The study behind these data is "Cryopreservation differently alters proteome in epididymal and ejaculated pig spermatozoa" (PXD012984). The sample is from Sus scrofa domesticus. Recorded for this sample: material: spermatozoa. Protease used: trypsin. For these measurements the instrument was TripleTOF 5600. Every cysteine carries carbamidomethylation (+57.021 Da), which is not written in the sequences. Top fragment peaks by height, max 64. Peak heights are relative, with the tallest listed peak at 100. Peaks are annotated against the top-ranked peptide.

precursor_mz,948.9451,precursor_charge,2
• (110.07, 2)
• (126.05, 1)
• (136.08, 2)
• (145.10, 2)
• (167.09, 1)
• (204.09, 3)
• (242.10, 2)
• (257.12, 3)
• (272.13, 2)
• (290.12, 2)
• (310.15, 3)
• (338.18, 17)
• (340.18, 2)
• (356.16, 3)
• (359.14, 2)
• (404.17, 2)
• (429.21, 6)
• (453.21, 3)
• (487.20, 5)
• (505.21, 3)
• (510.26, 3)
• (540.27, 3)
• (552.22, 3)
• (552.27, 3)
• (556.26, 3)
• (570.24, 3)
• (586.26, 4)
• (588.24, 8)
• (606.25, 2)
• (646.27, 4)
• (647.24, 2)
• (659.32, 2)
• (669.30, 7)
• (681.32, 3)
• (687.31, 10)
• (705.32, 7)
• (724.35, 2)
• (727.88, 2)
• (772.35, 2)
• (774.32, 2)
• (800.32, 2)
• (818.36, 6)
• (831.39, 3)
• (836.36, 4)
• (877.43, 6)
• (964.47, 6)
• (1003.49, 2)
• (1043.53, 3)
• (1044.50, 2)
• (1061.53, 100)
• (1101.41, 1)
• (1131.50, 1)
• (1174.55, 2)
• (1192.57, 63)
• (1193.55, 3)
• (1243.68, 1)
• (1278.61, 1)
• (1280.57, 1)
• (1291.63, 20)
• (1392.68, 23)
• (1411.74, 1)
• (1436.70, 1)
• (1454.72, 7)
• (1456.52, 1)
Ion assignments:
imm(Y) 136.08
a2+ 145.10
int. GMT 290.12
y2+ 338.18
b5-H2O+ 356.16
y3+ 453.21
b6-H2O+ 487.20
b6+ 505.21
y4+ 552.27
b7-H2O+ 588.24
b7+ 606.25
y5+ 681.32
b8-H2O+ 687.31
b8+ 705.32
b9-H2O+ 818.36
b9+ 836.36
y7+ 877.43
y8+ 964.47
y9-H2O+ 1043.53
y9-NH3+ 1044.50
y9+ 1061.53
y10-H2O+ 1174.55
y10+ 1192.57
y11+ 1291.63
y12+ 1392.68
Ranked matches:
1) TAGSGMTVMPSPVEVDYR [99%]
Monoisotopic mass: 1895.8757 Da
Precursor mass error: -0.0 ppm
Bonds covered: 10 of 17
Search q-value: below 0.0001